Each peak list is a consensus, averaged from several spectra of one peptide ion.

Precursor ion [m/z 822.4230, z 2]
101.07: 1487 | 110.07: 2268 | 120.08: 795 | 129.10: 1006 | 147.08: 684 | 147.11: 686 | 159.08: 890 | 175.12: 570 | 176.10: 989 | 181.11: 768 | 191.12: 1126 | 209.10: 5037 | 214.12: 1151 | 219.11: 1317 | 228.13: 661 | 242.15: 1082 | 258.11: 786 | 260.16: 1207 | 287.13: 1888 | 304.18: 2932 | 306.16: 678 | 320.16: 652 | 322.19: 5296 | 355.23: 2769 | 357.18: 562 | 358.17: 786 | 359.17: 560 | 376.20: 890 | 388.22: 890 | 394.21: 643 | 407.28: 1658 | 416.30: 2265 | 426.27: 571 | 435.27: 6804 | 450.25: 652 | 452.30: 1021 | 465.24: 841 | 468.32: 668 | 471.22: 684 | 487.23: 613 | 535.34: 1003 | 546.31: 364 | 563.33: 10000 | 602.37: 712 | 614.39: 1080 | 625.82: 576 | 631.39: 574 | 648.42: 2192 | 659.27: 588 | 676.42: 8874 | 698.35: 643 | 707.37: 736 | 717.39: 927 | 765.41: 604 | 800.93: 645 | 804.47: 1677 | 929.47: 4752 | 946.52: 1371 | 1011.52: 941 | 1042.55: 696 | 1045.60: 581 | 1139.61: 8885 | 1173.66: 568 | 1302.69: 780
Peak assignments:
147.11: y1
416.30: y3
602.37: y5
717.39: y6
929.47: y8
465.24: y8²⁺
1042.55: y9
1139.61: y10
219.11: b2
320.16: b3
129.10: y1-H2O
625.82: y11-NH3²⁺
359.17: b4-H2O
487.23: b5-H2O
698.35: b7-NH3
191.12: a2
287.13: internal TGQ
101.07: imm. Q
120.08: imm. F
Shortlist:
1) AFTGQPLPDDADLRK (secure)
Chemical formula: C72H114N20O24 | Theoretical neutral mass: 1642.8315 Da | Source protein: Met repressor (metJ, P0A8U6) | Residues the ladder does not order: A1-F2, G4-Q5, P8-D9, A11-D12, L13-R14

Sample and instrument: Taxonomy: Escherichia coli. Fragmented using HCD.